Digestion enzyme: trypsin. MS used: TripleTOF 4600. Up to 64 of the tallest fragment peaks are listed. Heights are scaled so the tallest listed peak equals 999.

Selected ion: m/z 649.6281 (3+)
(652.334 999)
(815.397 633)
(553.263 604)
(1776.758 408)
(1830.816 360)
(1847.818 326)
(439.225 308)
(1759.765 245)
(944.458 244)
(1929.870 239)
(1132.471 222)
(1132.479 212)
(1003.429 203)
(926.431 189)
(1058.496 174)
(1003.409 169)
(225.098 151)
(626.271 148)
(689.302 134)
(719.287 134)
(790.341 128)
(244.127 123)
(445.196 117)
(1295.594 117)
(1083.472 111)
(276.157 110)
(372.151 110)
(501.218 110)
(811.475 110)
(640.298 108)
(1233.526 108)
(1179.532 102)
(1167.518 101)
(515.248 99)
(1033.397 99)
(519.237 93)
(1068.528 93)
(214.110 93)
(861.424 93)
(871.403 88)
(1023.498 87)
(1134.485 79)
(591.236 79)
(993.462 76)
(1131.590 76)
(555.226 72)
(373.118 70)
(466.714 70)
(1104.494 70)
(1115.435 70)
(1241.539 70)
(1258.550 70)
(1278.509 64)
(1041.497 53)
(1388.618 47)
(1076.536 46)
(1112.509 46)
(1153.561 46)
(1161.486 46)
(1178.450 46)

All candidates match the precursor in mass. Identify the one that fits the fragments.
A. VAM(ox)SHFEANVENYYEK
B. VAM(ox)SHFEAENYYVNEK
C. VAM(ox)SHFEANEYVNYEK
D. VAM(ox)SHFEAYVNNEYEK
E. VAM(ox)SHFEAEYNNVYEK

VAM(ox)SHFEANEYVNYEK, listed as C. The matched b and y ions number 9 for A, 10 for B, 13 for C, 8 for D and 9 for E.

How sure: 99%
Peak identities: 225.098 internal SH, 276.157 y2, 439.225 y3, 445.196 b8^2+, 553.263 y4, 652.334 y5, 689.302 b6, 815.397 y6, 926.431 y7-18, 1003.429 b9, 1058.496 y8, 1112.509 y9-17, 1115.435 b10-17, 1132.471 b10, 1241.539 y10-17, 1258.550 y10, 1278.509 b11-17, 1388.618 y11-17, 1776.758 y14, 1847.818 y15